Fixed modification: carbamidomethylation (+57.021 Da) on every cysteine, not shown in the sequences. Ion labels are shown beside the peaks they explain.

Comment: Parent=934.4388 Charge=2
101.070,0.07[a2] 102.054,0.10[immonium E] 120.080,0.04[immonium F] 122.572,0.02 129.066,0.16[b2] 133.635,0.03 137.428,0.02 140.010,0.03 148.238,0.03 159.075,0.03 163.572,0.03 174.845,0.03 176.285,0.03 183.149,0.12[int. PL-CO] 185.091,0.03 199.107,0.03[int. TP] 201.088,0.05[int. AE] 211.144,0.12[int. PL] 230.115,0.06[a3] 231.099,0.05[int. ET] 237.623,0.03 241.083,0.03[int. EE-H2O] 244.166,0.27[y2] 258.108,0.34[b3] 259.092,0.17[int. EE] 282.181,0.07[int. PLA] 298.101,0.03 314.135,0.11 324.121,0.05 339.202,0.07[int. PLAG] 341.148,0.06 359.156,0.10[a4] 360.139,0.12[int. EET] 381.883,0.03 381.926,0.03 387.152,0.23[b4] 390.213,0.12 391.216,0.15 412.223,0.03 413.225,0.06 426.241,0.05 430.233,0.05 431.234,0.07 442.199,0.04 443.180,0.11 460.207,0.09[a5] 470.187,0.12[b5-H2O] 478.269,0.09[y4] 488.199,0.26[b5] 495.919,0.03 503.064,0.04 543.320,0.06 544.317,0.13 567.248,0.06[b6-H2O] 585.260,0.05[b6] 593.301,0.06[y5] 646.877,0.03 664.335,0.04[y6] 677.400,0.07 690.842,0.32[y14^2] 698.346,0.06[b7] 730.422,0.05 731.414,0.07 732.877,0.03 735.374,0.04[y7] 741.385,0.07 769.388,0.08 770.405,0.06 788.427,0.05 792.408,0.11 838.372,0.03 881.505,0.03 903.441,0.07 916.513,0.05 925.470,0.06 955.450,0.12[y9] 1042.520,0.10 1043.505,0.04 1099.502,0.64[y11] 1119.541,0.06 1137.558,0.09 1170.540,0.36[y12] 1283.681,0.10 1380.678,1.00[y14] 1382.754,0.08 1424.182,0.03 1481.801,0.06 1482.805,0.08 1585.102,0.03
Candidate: GAEETPLAGSYGAADSFPK
Confidence: firm, 99%
Elemental formula: C82H122N20O30 | Theoretical neutral mass: 1866.8636 Da | Matched intensity: 64% | Bonds covered: 13 of 18

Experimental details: The sample is from Homo sapiens. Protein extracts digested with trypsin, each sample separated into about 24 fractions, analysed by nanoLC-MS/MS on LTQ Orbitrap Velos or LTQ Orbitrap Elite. MS2 fragmentation method: HCD.